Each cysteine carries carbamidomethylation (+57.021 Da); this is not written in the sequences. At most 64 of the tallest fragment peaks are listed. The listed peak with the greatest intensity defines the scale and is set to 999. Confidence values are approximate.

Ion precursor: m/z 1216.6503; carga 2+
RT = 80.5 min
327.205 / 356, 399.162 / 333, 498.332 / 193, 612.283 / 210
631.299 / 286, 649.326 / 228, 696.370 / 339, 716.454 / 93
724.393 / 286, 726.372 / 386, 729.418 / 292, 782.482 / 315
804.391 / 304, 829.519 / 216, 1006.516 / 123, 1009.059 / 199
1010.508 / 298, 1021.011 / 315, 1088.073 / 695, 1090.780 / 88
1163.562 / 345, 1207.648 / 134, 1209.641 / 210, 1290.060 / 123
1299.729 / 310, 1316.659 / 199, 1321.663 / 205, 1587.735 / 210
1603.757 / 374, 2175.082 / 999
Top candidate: VINLLYIDQLNQDYDNPILR
Match confidence: 60%
Neutral mass: 2431.286 Da
Explained peaks: 327.205: b3, 498.332: y4, 829.519: b7, 1207.648: parent-H2O^2+, 1299.729: b11, 1603.757: y13

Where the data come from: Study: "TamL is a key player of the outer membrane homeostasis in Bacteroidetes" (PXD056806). The sample was sourced from Flavobacterium johnsoniae. Sample details: medium: CYE medium. The proteins underwent trypsin digestion. Spectrometer: timsTOF Pro.